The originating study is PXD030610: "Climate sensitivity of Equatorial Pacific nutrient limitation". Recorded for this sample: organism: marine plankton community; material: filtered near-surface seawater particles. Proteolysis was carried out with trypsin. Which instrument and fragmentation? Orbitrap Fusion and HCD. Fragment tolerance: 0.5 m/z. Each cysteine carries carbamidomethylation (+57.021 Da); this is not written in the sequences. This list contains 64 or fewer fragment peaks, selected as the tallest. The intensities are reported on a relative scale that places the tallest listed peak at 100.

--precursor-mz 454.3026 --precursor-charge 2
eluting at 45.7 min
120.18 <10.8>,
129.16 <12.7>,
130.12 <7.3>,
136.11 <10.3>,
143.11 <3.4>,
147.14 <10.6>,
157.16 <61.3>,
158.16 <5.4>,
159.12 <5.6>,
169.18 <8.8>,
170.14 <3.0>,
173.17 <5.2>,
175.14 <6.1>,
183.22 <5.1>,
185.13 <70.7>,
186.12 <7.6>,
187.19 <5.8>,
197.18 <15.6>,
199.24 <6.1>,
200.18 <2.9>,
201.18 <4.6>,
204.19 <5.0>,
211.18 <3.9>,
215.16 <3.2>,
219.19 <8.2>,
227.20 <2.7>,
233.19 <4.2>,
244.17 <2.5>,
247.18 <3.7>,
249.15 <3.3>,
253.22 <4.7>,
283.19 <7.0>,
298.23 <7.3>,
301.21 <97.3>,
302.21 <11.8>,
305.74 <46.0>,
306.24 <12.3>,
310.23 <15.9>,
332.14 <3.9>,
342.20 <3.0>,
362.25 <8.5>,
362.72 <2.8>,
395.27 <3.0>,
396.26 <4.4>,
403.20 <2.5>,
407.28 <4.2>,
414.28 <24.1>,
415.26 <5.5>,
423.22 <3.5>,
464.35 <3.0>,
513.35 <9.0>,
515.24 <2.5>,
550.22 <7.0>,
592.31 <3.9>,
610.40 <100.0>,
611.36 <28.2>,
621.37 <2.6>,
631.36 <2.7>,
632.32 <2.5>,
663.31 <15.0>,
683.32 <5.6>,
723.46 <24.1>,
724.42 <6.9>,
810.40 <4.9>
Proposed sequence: AIIPVLPGK
Est. probability: 0.99
Modified residues: none; Monoisotopic mass: 906.5902 Da; Error: +0.4 ppm; Share of listed intensity explained: 67%; Neutral mass: 906.591 Da; Order taken from the database: A1-I2
Ions assigned:
129.16: y1-H2O
147.14: y1
157.16: a2
185.13: b2
204.19: y2
283.19: y3-H2O
298.23: b3
301.21: y3
305.74: y6(2+)
362.25: y7(2+)
395.27: b4
396.26: y4-H2O
414.28: y4
415.26: y4+i
513.35: y5
610.40: y6
611.36: y6+i
723.46: y7
724.42: y7+i